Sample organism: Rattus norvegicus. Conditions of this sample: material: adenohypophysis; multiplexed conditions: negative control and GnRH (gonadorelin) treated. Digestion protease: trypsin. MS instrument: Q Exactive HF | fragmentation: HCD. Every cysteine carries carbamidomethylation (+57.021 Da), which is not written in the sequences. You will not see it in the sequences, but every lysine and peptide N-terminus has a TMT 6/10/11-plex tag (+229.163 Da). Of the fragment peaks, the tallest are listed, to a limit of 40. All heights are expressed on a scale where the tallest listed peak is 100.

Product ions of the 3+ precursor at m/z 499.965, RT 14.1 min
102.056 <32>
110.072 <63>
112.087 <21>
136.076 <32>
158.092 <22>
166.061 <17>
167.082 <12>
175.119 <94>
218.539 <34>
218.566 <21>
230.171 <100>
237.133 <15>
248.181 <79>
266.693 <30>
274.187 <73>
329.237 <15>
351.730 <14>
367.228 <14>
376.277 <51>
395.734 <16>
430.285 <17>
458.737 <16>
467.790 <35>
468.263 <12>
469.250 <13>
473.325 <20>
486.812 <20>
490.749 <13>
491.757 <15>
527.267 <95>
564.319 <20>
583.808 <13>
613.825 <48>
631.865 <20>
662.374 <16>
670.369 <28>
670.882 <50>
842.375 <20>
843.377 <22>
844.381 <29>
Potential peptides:
  VLHEEEKR (toss-up)
  VAGAVRRGTPER (long shot)
More than one sequence is compatible with the scan.
Neutral mass: 1496.873 Da
Labelled peaks, assuming the first: 102.06: imm. E; 110.07: imm. H; 112.09: imm. R-NH3; 158.09: y1-NH3; 175.12: y1; 230.17: cleaved tag; 266.69: y2++; 329.24: b1; 395.73: y4++; 662.37: b7++